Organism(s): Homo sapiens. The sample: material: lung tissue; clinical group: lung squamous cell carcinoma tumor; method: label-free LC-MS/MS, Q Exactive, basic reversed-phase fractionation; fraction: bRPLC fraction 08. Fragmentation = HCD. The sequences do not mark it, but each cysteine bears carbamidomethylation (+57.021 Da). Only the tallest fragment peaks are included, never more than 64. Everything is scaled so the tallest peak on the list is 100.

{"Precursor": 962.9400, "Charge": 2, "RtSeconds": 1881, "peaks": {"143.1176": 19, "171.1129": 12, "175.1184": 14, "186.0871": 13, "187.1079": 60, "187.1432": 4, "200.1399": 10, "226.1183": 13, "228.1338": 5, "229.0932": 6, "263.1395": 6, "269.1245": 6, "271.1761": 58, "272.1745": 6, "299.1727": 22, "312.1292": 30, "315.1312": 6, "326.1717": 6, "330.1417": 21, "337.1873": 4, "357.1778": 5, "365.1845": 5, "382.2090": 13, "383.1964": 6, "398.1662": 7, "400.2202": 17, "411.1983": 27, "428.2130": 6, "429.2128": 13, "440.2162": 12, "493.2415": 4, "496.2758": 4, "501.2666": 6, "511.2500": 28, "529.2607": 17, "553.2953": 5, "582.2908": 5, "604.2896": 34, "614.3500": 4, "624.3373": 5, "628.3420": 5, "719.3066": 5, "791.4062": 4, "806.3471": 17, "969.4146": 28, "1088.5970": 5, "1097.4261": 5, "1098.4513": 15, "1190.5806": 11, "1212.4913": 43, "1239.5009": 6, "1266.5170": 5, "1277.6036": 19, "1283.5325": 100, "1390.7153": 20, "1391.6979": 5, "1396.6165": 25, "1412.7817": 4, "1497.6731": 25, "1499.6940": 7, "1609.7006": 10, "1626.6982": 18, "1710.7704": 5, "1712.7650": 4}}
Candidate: AGGIETIANEYSDRCTPA
Probability: 0.99
Calculated mass: 1923.8633 Da | Error: +1.1 ppm | From protein: Heat shock 70 kDa protein 4 (HSPA4, P34932) | Taxon: Homo sapiens | Residues whose order the peaks leave open: A1-G3, R14-T16, P17-A18
Assigned peaks: y2 (187.1079) | y5 (604.2896) | y6 (719.3066) | y7 (806.3471) | y8 (969.4146) | y9 (1098.4513) | y10 (1212.4913) | y11 (1283.5325) | y12 (1396.6165) | y13 (1497.6731) | y14 (1626.6982) | b3 (186.0871) | b4 (299.1727) | b5 (428.2130) | b6 (529.2607) | y11-NH3 (1266.5170) | y14-NH3 (1609.7006) | b6-H2O (511.2500) | b7-H2O (624.3373) | a4 (271.1761) | a5 (400.2202) | a6 (501.2666) | int(GI-CO) (143.1176) | int(GI) (171.1129) | int(GGI) (228.1338) | int(ANE) (315.1312) | int(GGIE) (357.1778)